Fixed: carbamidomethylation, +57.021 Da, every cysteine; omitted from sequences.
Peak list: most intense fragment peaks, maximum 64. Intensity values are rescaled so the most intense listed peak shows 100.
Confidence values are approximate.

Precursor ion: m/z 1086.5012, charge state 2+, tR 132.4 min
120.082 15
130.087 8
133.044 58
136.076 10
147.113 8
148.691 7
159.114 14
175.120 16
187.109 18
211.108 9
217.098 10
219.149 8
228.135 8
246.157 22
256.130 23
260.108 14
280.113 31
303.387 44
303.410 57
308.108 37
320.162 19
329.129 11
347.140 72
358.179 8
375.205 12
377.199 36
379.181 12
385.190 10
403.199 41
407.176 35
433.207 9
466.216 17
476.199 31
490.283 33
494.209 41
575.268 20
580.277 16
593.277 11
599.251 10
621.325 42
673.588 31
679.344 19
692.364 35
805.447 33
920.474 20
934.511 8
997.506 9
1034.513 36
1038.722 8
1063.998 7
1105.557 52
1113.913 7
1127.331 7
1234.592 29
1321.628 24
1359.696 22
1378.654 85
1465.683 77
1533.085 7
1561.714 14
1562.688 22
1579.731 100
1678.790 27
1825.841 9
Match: SVCFVNSGSEANDLAMLMAR
Probability: 99%
Next best: none close
PTMs: only the fixed ones
Calculated mass: 2170.9809 Da
Precursor mass error: +3.2 ppm
Intensity explained: 71%
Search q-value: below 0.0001
Measured neutral mass: 2170.988 Da
Order not shown by the fragments: S1-V2
Interpreted peaks:
175.120	y1
246.157	y2
377.199	y3
490.283	y4
621.325	y5
692.364	y6
805.447	y7
920.474	y8
1034.513	y9
1105.557	y10
1234.592	y11
1321.628	y12
1378.654	y13
1465.683	y14
1579.731	y15
1678.790	y16
187.109	b2
347.140	b3
494.209	b4
593.277	b5
1561.714	y15-H2O
1562.688	y15-NH3
329.129	b3-H2O
476.199	b4-H2O
575.268	b5-H2O
159.114	a2
466.216	a4
260.108	int(VC)
280.113	int(CF-CO)
308.108	int(CF)
407.176	int(VCF)
120.082	imm F
133.044	imm C(cam)

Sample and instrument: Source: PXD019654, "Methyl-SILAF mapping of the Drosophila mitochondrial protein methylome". The sample was obtained from Drosophila melanogaster. The study maps mitochondrial protein methylation in Drosophila larvae using stable isotope labelling of amino acids in flies (methyl-SILAF) on holidic food. These runs appear to test whether folate species contribute methyl groups to proteins: larvae were fed heavy-labelled serine and total lysates were compared with a background run. Protease: trypsin. MS2 fragmentation method: HCD.